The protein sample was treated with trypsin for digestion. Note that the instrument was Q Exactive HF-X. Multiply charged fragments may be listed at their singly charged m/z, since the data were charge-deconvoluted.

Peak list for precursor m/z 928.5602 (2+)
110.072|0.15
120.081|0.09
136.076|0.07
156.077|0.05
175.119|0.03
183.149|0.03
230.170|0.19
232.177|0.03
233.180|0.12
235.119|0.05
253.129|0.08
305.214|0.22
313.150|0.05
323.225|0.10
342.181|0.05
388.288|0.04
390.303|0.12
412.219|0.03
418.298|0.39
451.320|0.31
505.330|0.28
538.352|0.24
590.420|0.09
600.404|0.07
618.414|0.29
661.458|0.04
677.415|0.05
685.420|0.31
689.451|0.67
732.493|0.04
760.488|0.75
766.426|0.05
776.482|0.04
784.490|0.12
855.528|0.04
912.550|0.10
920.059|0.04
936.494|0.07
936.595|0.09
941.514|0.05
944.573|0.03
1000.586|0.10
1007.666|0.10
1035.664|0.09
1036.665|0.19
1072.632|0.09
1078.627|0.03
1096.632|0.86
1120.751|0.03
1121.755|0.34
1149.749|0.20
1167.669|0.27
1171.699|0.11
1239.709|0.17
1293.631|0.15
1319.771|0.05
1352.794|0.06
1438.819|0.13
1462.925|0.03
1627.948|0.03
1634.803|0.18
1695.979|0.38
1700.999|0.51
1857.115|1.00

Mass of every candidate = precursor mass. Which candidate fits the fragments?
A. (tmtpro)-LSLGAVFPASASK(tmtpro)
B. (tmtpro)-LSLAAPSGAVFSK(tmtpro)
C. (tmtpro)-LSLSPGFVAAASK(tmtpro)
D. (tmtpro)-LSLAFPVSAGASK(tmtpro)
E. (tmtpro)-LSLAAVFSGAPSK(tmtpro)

B
Matched b and y ions stand at 6 for A, 17 for B, 6 for C, 8 for D and 10 for E.

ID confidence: secure
Fragment matches: [(451.32, "y1"), (538.35, "y2"), (685.42, "y3"), (784.49, "y4"), (855.53, "y5"), (912.55, "y6"), (1096.63, "y8"), (1167.67, "y9"), (1438.82, "y12"), (418.30, "b1"), (505.33, "b2"), (618.41, "b3"), (689.45, "b4"), (760.49, "b5"), (944.57, "b7"), (1072.63, "b9"), (1171.70, "b10"), (1078.63, "y8-H2O"), (600.40, "b3-H2O"), (390.30, "a1"), (590.42, "a3"), (661.46, "a4"), (732.49, "a5"), (313.15, "int. APSG"), (412.22, "int. PSGAV"), (120.08, "imm. F"), (305.21, "whole tag")]